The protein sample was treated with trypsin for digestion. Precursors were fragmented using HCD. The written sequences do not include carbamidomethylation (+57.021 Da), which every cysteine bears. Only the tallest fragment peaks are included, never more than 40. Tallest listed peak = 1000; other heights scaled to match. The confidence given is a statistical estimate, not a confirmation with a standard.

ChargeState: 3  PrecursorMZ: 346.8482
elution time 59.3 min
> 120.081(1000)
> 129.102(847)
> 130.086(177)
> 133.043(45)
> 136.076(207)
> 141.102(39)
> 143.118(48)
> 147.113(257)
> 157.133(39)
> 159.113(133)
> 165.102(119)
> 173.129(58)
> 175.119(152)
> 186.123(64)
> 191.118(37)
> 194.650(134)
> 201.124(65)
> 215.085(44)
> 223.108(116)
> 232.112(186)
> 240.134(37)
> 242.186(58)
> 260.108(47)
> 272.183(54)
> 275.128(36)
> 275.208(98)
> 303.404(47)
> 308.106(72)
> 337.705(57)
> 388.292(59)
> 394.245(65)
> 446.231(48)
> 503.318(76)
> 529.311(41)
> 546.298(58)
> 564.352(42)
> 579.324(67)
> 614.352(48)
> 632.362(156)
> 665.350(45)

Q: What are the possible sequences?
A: FCVEDLKK, high

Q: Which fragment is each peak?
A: 120.081 = imm(F); 129.102 = y_1-H2O; 130.086 = y_1-NH3; 133.043 = imm(C(cam)); 147.113 = y_1; 194.650 = y_3++; 232.112 = internal CV-CO; 242.186 = internal LK; 260.108 = internal CV; 275.208 = y_2; 308.106 = b_2; 388.292 = y_3; 446.231 = y_7++; 503.318 = y_4; 614.352 = y_5-H2O; 632.362 = y_5

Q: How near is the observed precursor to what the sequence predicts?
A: Computed m/z 346.8478, giving +1.2 ppm error.